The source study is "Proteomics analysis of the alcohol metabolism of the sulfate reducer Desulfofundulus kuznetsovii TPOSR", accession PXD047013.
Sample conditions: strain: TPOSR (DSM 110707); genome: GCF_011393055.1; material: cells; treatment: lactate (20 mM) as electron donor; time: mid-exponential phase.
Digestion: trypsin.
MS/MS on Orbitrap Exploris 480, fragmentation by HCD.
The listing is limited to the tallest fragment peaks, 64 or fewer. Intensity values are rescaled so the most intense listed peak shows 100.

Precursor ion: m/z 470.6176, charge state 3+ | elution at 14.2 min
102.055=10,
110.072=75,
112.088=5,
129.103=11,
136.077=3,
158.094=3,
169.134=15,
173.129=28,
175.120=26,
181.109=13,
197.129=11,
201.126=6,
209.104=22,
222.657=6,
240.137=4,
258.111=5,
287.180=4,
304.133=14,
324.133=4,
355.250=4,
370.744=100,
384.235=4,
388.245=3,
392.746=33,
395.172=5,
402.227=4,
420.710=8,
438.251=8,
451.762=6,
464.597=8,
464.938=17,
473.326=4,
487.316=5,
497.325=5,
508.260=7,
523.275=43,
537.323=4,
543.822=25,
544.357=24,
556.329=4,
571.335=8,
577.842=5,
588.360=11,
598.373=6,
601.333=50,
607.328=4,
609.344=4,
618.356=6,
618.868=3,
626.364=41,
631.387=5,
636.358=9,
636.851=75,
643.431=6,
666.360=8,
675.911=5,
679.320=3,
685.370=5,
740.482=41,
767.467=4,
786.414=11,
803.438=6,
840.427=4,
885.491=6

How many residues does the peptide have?
Residues: 13.

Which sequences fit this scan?
* RVALGEPVTVGRR 0.99

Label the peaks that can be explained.
- 626.364: b6
- 392.746: y7(2+)
- 175.120: y1
- 464.938: prec-NH3(3+)
- 588.360: y5
- 102.055: Imm-E
- 571.335: y5-NH3
- 598.373: a6
- 618.356: b12(2+)
- 497.325: b5
- 112.088: Imm-R-NH3
- 487.316: y4
- 577.842: y11(2+)
- 767.467: y7-NH3
- 609.344: b6-NH3
- 384.235: y7-NH3(2+)
- 618.868: y12-NH3(2+)
- 388.245: y3
- 158.094: y1-NH3
Probable co-eluting peptide: HADAIVTEEIRR/3 at m/z 470.59, with b2 209.104, b3 324.133, b4 395.172, b6 607.328, y6 803.438